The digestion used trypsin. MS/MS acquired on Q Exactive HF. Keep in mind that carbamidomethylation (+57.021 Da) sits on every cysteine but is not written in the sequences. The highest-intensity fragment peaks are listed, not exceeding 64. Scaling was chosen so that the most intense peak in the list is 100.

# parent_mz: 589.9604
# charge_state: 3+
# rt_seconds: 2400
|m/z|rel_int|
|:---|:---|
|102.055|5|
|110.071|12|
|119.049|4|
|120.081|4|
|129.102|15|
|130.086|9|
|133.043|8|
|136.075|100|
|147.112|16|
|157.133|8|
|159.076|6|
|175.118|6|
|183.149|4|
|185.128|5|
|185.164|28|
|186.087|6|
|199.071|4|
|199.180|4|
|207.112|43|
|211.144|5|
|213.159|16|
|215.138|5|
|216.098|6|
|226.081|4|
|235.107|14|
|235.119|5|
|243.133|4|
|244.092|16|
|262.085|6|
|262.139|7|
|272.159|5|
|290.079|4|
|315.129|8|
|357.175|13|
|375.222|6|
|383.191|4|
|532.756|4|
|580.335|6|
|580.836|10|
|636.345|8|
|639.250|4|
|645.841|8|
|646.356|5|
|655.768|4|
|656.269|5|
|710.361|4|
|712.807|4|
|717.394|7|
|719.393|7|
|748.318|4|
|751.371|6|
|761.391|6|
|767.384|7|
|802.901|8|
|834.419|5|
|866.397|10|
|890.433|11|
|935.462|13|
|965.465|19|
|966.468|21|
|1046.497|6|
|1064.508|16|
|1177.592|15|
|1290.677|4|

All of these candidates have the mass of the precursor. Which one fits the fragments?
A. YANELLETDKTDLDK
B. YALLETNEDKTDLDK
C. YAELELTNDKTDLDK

(A)
Matches (b and y ions) = 14 for A, 9 for B and 9 for C.

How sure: very strong
Peak identities: 136.075 imm Y, 207.112 a2, 1064.508 y9, 147.112 y1, 244.092 int(NE), 129.102 y1-18, 235.107 b2, 357.175 int(NEL), 935.462 y8, 130.086 y1-17, 315.129 int(ANE), 645.841 y11^2+, 802.901 y14^2+, 767.384 y13^2+, 719.393 y6, 262.139 y2, 216.098 int(NE-28), 186.087 int(AN), 375.222 y3, 1046.497 y9-18, 215.138 int(EL-28), 834.419 y7, 102.055 imm E, 243.133 int(EL), 1290.677 y11, 226.081 int(NE-18), 532.756 y9^2+, 710.361 y12^2+
Probably co-isolated: VIVDDYGQIR, charge 2, m/z 589.31; its peaks: 175.118 y1, 213.159 b2, 636.345 y5, 751.371 y6, 866.397 y7, 965.465 y8